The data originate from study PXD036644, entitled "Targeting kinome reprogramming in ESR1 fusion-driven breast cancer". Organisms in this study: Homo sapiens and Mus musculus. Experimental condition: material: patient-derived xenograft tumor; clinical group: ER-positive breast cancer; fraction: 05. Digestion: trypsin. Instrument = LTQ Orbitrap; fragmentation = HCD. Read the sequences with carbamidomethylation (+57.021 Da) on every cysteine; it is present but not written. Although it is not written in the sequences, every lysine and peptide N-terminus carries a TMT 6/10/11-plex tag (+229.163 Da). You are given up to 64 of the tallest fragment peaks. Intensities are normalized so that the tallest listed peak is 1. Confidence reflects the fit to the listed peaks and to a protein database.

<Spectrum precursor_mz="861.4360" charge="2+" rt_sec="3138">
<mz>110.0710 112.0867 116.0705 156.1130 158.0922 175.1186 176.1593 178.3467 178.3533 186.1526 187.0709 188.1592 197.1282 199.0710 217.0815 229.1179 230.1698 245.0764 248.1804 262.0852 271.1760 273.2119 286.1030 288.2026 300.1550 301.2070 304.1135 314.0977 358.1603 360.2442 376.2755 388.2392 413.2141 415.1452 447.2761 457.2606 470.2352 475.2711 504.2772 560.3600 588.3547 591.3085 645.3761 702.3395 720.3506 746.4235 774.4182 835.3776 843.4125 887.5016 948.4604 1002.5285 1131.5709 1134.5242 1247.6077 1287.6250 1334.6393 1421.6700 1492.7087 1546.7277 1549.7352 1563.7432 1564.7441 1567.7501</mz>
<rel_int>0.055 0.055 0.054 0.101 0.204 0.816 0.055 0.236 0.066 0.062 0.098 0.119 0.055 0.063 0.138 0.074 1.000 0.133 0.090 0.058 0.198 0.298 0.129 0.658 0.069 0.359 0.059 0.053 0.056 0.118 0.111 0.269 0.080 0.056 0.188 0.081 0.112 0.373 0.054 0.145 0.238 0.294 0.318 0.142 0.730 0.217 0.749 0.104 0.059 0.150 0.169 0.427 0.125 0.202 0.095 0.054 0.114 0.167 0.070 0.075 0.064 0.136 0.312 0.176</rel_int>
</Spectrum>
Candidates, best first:
* ASSLGEIDESSELR, 0.99
PTMs: only the fixed ones
Elemental formula: C68[13C]4H121N18[15N]O29
Error: -6.2 ppm
Explained intensity: 82%
Protein match: Serine/threonine-protein kinase N2 (PKN2, Q16513)
Order taken from the database: S11-E12
Peak assignments:
175.1186 → y1 +R
288.2026 → y2 +L
504.2772 → y4 +SE
591.3085 → y5 +S
720.3506 → y6 +E
835.3776 → y7 +D
948.4604 → y8 +I
1134.5242 → y10 +GE
1247.6077 → y11 +L
1334.6393 → y12 +S
1421.6700 → y13 +S
301.2070 → b1 +A
388.2392 → b2 +S
475.2711 → b3 +S
588.3547 → b4 +L
645.3761 → b5 +G
774.4182 → b6 +E
887.5016 → b7 +I
1002.5285 → b8 +D
1131.5709 → b9 +E
158.0922 → y1-17
271.1760 → y2-17
702.3395 → y6-18
457.2606 → b3-18
1287.6250 → b11-18
273.2119 → a1
360.2442 → a2
447.2761 → a3
560.3600 → a4
746.4235 → a6
187.0709 → internal-GE
199.0710 → internal-ES-18
217.0815 → internal-ES
229.1179 → internal-ID
245.0764 → internal-DE
286.1030 → internal-ESS-18
300.1550 → internal-LGE
304.1135 → internal-ESS
358.1603 → internal-EID
112.0867 → imm. R-17
230.1698 → whole tag